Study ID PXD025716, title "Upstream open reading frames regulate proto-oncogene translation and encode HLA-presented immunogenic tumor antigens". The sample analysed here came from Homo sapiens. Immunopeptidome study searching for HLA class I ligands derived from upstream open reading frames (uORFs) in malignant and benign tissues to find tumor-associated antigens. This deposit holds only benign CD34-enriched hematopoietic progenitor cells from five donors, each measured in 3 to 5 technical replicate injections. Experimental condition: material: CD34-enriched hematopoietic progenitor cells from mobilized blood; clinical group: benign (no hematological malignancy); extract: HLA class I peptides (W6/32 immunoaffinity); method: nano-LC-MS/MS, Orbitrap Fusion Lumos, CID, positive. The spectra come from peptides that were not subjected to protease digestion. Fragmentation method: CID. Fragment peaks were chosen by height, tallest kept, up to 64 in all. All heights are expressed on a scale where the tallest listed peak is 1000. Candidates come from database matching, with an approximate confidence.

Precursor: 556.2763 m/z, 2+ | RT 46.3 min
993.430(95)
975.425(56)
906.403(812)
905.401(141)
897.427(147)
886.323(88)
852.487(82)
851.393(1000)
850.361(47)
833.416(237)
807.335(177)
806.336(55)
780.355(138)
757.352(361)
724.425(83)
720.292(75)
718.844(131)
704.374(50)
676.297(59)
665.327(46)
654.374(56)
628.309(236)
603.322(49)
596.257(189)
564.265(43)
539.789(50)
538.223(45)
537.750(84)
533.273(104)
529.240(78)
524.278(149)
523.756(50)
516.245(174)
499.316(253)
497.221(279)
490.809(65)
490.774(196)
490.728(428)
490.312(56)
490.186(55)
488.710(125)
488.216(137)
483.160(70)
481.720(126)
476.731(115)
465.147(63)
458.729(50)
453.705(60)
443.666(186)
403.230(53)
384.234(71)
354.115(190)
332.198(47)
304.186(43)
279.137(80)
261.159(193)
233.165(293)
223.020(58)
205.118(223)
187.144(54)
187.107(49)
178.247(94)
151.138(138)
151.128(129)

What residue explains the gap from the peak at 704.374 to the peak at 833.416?
A gap of 129.042 fits glutamate (E), residue mass 129.043.

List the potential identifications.
FLADRTEM(+15.99)L
Probability: 99%

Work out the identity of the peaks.
851.39 is y7; 490.73 is b8^2; 233.17 is a2; 833.42 is b7; 261.16 is b2; 524.28 is precursor-CH4SO^2; 780.36 is y6; 481.72 is b8-H2O^2; 279.14 is y2; 704.37 is b6; 603.32 is b5; 332.20 is b3; 665.33 is y5

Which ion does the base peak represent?
m/z: 851.393 | Ion: y7 | Description: the last 7 residues (ADRTEML), charge 1+

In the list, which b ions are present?
b2, b3, b5, b6, b7 and b8.